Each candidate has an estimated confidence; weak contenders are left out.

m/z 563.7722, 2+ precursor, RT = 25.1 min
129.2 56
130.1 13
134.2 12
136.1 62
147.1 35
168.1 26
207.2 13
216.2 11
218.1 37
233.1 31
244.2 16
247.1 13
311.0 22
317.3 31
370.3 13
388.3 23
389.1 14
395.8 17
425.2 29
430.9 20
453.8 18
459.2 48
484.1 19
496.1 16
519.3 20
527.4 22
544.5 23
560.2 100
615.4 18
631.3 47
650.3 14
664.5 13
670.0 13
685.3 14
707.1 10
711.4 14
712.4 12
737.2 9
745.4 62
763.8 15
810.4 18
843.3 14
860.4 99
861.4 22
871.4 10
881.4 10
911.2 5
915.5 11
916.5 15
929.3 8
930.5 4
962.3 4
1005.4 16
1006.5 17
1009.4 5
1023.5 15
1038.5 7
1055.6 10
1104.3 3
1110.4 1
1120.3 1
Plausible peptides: unidentified

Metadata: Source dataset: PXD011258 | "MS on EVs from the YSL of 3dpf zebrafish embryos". Source species: Danio rerio. The study characterises extracellular vesicles (exosomes) in zebrafish using CD63-pHluorin as a marker. EVs from cultured zebrafish fibroblasts were profiled first. Then EVs from dissociated 3 dpf embryos expressing CD63-pHluorin in the yolk syncytial layer were enriched by GFP-trap and compared with a background pull-down from non-expressing control embryos. Conditions of this sample: material: extracellular vesicles. Digestion enzyme: trypsin. Run on LTQ Orbitrap, fragmented with HCD. Fragments were measured at unit resolution, so match them within 0.5 m/z.